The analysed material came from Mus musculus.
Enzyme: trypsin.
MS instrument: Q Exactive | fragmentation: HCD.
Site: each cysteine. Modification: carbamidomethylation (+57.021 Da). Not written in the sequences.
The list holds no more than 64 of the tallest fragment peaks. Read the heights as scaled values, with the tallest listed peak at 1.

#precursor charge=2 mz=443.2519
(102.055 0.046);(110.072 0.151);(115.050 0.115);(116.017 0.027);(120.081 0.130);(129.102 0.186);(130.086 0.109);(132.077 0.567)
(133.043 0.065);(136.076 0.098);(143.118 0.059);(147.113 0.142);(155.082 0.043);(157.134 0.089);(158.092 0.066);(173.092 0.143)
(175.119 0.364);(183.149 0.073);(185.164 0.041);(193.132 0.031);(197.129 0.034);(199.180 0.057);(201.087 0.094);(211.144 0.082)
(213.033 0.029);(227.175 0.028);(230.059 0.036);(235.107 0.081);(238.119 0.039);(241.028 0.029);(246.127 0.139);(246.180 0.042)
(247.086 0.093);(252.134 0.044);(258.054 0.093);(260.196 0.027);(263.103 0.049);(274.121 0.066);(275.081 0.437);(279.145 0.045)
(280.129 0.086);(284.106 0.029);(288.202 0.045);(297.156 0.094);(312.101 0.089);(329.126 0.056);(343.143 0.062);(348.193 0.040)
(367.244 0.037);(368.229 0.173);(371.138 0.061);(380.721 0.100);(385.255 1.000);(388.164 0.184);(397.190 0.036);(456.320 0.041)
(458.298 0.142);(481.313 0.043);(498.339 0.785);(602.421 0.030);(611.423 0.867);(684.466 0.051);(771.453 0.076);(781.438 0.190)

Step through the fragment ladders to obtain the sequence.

The 2+ precursor at m/z 443.2519 corresponds to a neutral mass of 884.489 Da.

y ladder (C-terminus first), start = water + proton (19.018):
y1 175.119: +156.101 = R
y2 288.202: +113.083 = L/I
y3 385.255: +97.053 = P
y4 498.339: +113.084 = L/I
y5 611.423: +113.084 = L/I
y6 771.453: +160.030 = C(+57.02)
From the end of the y ladder to the whole peptide (MH+): 114.04 = N

b series read N-terminus first; origin at a proton (1.007):
b2 275.081: +274.074 = a gap that fits C(+57.02) + N (order open)
b3 388.164: +113.083 = L/I

The peptide comes out as NCLLPLR, calculated mass 884.490 Da. The mass differences alone cannot distinguish L from I.

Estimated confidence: confident, 99%
Explained peaks:
- 175.119: y1
- 288.202: y2
- 385.255: y3
- 498.339: y4
- 611.423: y5
- 771.453: y6
- 275.081: b2
- 388.164: b3
- 158.092: y1-NH3
- 367.244: y3-H2O
- 368.229: y3-NH3
- 481.313: y4-NH3
- 258.054: b2-NH3
- 371.138: b3-NH3
- 247.086: a2
- 183.149: int(LP-CO)
- 199.180: int(LL-CO)
- 211.144: int(LP)
- 227.175: int(LL)
- 246.127: int(CL-CO)
- 274.121: int(CL)
- 133.043: imm. C(cam)